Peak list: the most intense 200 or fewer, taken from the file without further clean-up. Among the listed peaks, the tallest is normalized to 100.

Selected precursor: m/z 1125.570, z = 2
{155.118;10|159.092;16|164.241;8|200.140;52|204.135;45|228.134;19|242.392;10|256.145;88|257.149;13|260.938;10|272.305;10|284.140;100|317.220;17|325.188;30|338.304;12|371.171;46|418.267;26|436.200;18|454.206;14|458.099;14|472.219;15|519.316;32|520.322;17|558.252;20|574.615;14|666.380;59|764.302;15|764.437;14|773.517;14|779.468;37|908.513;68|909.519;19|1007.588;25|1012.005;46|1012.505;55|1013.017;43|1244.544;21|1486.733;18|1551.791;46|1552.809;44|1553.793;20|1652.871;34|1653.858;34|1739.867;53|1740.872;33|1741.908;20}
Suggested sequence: NLPWSTSNDDLVELFTTIGK
Assignment confidence: firm, 99%
Other candidates: none in contention
Mods: none; Elemental formula: C101H156N24O34; Cleavages seen: 12 of 19; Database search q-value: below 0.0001; Source protein: RRM domain-containing protein (FUG_LOCUS350155, A0A4E9DLV3); Location: 257-276; Protein's organism: Gibberella zeae; Measured neutral mass: 2249.125 Da; Stretches of unproven order: N1-L2, S5-T6, S7-L11, G19-K20
Fragment ions: 159.092 -> W immonium, 200.140 -> a2, 204.135 -> y2, 228.134 -> b2, 256.145 -> PW-CO internal, 257.149 -> PW-CO internal iso1, 284.140 -> PW internal, 317.220 -> y3, 325.188 -> b3, 371.171 -> PWS internal, 418.267 -> y4, 472.219 -> PWST internal, 519.316 -> y5, 520.322 -> y5 iso1, 666.380 -> y6, 779.468 -> y7, 908.513 -> y8, 909.519 -> y8 iso1, 1007.588 -> y9, 1012.005 -> y18++, 1012.505 -> y18++ iso1, 1551.791 -> y14, 1739.867 -> y16, 1740.872 -> y16 iso1

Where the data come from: Species: Fusarium graminearum. Sample conditions: extract: stress granule-enriched fraction. Peptides were produced with trypsin as the protease. Acquired on Q Exactive.